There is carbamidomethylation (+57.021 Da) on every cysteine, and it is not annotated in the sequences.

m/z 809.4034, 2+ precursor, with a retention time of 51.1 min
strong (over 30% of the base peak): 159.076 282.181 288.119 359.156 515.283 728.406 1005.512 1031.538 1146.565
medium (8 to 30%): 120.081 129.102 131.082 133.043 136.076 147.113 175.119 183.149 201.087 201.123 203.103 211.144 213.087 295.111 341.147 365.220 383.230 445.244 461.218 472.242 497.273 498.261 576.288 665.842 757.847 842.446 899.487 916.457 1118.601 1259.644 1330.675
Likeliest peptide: SAEAIDPATAESNTLK - 90%
Chemical formula: C67H112N18O28
Matched intensity: 39%
Backbone bonds with an ion: 6 of 15
Source protein: Uncharacterized protein (GL50803_002382, A8B627)
Location: 425-440
Organism: Giardia intestinalis
Precursor neutral mass: 1616.792 Da
Residues the ladder does not order: S1-A2, P7-L15
Identified fragments: {"129.102": "y1-H2O", "131.082": "a2", "147.113": "y1", "159.076": "b2", "288.119": "b3", "341.147": "b4-H2O", "359.156": "b4", "472.242": "b5", "665.842": "y13++", "1031.538": "y10", "1146.565": "y11", "1259.644": "y12", "1330.675": "y13"}

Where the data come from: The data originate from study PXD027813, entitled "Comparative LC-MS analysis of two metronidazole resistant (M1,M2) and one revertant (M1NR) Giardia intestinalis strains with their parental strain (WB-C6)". The sample was taken from Giardia lamblia ATCC 50803. Experimental condition: material: trophozoite cells; medium: TYI-S-33; strain: WB-C6; genotype: parental, metronidazole sensitive. The proteins underwent trypsin digestion. Measured on Q Exactive Plus (HCD).